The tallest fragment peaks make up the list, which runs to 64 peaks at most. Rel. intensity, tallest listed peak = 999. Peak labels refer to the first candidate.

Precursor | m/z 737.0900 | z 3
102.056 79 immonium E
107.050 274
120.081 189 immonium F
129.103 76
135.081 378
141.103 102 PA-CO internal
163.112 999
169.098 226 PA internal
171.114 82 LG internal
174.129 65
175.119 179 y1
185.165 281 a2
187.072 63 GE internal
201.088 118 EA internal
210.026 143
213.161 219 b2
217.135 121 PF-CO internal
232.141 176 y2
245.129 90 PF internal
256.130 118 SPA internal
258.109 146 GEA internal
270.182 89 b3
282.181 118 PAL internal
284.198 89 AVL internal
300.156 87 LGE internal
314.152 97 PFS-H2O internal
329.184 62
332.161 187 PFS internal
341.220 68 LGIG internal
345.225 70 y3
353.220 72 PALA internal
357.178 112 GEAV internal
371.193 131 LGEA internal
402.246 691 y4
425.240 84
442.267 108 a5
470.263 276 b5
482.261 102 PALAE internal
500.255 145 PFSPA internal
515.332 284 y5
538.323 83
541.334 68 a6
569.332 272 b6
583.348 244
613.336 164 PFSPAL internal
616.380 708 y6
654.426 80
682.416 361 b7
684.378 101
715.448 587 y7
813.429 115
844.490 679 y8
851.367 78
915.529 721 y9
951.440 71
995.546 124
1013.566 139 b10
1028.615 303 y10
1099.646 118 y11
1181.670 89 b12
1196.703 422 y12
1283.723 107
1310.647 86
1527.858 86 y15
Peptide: VLGEAVLPFSPALAEVTLGIGR - 99%
Modified residues: none
Molecular formula: C102H169N25O29
Error: -1.6 ppm
Explained intensity: 75%
Cleavages seen: 17 of 21
Observed mass: 2208.248 Da
Residues whose order the peaks leave open: V1-L2, E4-A5, P8-S10

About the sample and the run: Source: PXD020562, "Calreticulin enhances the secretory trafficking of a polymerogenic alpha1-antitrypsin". The sample material stems from Homo sapiens. Conditions of this sample: strain: Huh7.5; material: hepatoma cells; treatment: transfected with eYFP-ATZ; extract: GFP-Trap pull-down of eYFP-ATZ. Proteins were digested with trypsin. Fragmentation technique: HCD.